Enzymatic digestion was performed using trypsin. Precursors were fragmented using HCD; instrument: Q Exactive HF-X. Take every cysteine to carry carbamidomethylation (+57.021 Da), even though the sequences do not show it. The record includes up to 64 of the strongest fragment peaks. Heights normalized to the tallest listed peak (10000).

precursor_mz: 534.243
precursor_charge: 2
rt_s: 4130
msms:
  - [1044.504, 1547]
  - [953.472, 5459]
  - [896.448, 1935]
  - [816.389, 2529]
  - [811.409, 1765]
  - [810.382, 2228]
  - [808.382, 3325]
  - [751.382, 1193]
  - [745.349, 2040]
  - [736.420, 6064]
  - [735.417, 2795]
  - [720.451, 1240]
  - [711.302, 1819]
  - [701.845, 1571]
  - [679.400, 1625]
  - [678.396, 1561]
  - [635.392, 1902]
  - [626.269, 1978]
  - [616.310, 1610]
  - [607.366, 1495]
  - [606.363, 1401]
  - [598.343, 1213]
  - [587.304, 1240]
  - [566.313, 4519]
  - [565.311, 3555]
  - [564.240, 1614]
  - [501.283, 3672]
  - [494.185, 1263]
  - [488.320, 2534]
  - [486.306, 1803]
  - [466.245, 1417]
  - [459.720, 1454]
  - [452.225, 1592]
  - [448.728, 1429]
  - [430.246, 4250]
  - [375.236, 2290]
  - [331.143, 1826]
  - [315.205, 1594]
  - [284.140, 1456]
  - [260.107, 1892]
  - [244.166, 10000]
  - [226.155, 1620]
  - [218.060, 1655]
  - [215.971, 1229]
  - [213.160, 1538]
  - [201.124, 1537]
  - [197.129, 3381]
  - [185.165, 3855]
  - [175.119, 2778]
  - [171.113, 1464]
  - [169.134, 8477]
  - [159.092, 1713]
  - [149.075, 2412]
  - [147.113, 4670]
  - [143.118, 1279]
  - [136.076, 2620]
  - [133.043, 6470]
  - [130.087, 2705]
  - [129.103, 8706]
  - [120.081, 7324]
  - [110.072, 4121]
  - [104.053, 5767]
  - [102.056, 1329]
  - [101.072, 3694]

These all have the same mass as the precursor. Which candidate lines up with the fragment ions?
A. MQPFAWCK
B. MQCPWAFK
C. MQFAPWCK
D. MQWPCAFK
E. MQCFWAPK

MQCFWAPK, listed as E.

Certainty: 0.99
Explained peaks: y_2 at 244.166, y_1-H2O at 129.103, imm. F at 120.081, imm. C(cam) at 133.043, imm. M at 104.053, y_1 at 147.113, imm. Q at 101.072, y_4 at 501.283, y_6 at 808.382, y_1-NH3 at 130.087, b_2 at 260.107, imm. W at 159.092, y_2-H2O at 226.155, y_3 at 315.205, internal-CFW at 494.185
Another precursor seems to contribute: LGCGILNYR [z=2] - b_2 at 171.113, y_1 at 175.119, b_3 at 331.143, y_3 at 452.225, y_4 at 565.311, y_5 at 678.396, y_6 at 735.417